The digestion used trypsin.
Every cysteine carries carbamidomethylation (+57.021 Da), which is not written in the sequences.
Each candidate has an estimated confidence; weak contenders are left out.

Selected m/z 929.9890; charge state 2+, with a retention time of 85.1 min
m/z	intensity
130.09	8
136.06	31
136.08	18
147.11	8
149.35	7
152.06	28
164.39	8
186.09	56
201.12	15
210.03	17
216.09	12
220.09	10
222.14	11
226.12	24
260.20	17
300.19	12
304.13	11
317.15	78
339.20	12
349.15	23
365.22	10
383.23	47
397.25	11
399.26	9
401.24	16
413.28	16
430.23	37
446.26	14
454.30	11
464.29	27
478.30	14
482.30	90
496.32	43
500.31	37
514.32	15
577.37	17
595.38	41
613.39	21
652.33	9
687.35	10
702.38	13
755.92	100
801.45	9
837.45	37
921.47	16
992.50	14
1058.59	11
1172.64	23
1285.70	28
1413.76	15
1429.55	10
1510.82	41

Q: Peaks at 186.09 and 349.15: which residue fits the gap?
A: The gap amounts to 163.06; the matching residue is tyrosine (Y) at residue mass 163.06.

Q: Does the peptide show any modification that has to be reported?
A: Modifications to report: none.

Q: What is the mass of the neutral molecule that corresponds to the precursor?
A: 1857.963 Da, where the mass equals 2 times (m/z − 1.00728).

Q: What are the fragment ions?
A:
  755.92 y13++
  186.09 b2
  1510.82 y13
  837.45 y14++
  1285.70 y11
  1172.64 y10
  349.15 b3
  136.08 immonium Y
  260.20 y2
  921.47 precursor-NH3++
  1413.76 y12
  446.26 y4
  702.38 y6
  339.20 PQL internal
  1058.59 y9
  687.35 b6
  801.45 y7
  130.09 y1-NH3
  147.11 y1

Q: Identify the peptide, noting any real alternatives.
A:
1) ANYPQLNKEVQQGEIK [high]

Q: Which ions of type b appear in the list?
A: b2, b3 and b6.